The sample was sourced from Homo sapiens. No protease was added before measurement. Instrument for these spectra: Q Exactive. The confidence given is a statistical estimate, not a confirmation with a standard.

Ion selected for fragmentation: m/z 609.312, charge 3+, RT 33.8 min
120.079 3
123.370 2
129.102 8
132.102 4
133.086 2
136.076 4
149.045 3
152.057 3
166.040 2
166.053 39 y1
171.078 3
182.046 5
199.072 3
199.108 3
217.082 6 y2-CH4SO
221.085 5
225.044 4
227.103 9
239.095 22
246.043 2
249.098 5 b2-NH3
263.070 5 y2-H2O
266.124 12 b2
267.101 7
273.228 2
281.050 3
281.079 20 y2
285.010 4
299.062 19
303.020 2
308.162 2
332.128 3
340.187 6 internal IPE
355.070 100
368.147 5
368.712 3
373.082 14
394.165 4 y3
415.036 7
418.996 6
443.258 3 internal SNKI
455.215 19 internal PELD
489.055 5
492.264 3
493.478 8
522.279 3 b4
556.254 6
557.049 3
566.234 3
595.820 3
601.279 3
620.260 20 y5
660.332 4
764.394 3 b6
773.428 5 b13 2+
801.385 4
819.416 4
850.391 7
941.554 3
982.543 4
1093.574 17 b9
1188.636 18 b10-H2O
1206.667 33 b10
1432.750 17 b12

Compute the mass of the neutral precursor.
That works out to 1824.914 Da: (m/z − 1.00728) × 3.

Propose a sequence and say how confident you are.
HQKQLESNKIPELDM[Oxidation] [very strong, 99%]

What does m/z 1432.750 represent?
The signal at m/z 1432.750 is annotated b12: the first 12 residues (HQKQLESNKIPE), charge 1+.

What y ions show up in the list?
y1, y2, y3 and y5.

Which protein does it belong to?
Prosaposin (PSAP, P07602), residues 150 to 164.